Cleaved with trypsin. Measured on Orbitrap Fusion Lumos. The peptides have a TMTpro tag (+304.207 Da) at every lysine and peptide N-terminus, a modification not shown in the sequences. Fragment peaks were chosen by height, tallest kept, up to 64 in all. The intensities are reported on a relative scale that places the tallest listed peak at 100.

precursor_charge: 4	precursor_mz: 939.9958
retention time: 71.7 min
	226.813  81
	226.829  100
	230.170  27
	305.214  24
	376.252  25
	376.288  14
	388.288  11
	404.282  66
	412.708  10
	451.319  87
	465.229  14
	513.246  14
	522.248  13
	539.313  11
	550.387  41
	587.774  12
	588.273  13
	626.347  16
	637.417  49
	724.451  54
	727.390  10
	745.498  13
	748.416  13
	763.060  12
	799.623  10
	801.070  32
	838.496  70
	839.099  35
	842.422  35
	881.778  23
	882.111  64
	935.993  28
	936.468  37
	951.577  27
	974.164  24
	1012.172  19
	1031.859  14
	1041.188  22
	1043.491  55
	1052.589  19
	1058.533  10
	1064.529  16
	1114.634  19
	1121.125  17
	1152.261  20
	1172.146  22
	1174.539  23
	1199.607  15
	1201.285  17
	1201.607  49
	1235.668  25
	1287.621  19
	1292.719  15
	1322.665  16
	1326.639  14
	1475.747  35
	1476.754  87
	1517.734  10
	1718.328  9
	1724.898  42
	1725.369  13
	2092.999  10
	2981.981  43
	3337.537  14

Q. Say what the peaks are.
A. 451.319 -> y1; 550.387 -> y2; 637.417 -> y3; 724.451 -> y4; 838.496 -> y5; 951.577 -> y6; 1114.634 -> y7; 1052.589 -> y13^2+; 1121.125 -> y14^2+; 1235.668 -> y17^2+; 376.252 -> b1; 539.313 -> b2; 626.347 -> b3; 727.390 -> b4; 842.422 -> b5; 1043.491 -> b7; 1174.539 -> b8; 1287.621 -> b9; 801.070 -> b17^3+; 881.778 -> b19^3+; 1326.639 -> b10-18; 748.416 -> internal EAKD; 305.214 -> whole tag; 882.111 -> b19^3+ iso1

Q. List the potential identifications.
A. {"AYSTDSNMLGATHEAKDLEYLNSSVK": "almost certain"}

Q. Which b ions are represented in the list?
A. b1, b2, b3, b4, b5, b7, b8, b9, b17 and b19.

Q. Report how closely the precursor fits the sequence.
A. The calculated m/z is 939.9947, so the error is +1.1 ppm.

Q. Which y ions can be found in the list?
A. y1, y2, y3, y4, y5, y6, y7, y13, y14 and y17.

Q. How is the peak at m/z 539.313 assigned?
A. m/z: 539.313 | Ion: b2 | Description: the first 2 residues (AY), charge 1+